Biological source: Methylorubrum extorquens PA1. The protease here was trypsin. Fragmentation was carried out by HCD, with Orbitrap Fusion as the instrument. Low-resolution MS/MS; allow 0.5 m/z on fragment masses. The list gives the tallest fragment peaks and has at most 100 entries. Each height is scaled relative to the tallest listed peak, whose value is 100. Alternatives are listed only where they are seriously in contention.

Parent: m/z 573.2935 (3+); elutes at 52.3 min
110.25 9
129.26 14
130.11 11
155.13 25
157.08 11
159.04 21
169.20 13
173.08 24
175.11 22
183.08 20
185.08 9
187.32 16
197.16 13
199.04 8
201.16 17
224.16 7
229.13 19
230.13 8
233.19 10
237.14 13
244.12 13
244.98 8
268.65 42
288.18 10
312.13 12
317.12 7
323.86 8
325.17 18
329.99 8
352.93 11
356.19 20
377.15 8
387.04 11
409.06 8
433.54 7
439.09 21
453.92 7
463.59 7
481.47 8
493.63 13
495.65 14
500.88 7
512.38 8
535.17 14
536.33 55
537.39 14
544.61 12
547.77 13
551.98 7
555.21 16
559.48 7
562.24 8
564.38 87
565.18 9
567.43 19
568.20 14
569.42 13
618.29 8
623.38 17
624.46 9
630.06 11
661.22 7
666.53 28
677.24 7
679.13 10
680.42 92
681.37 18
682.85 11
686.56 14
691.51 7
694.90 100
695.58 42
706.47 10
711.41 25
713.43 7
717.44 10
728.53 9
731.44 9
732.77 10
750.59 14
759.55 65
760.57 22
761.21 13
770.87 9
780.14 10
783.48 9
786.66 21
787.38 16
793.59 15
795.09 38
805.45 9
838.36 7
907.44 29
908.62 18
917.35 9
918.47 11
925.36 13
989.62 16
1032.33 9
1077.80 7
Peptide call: EAEGWRPVIGSPYTR (firm, 99%)
PTMs: none | Molecular formula: C77H116N22O23 | Monoisotopic mass: 1716.8584 Da | Precursor error: +0.2 ppm | Intensity explained: 48% | Bond coverage: 10 of 14 | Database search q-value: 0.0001 | From protein: PhoX family phosphatase (KEC54_17180, A0AAX3W9Q7) | Taxon: Methylorubrum extorquens | Observed mass: 1716.859 Da | Order not shown by the fragments: W5-R6, P7-V8, P12-T14
Peak annotations:
| m/z | ion |
|---|---|
| 159.04 | immonium W |
| 173.08 | a(2) |
| 175.11 | y(1) |
| 183.08 | b(2)-H2O |
| 201.16 | b(2) |
| 268.65 | y(4)++ |
| 312.13 | b(3)-H2O or y(5)++ |
| 387.04 | b(4) |
| 536.33 | y(4) |
| 537.39 | y(4) iso1 |
| 555.21 | b(5)-H2O |
| 564.38 | y(10)-H2O++ |
| 567.43 | precursor-H2O+++ |
| 623.38 | y(5) |
| 624.46 | y(5) iso1 |
| 666.53 | y(11)++ |
| 680.42 | y(6) |
| 681.37 | y(6) iso1 |
| 694.90 | y(12)++ |
| 711.41 | b(6)-H2O |
| 759.55 | y(13)++ |
| 793.59 | y(7) |
| 795.09 | y(14)++ |
| 925.36 | b(8) |
| 989.62 | y(9) |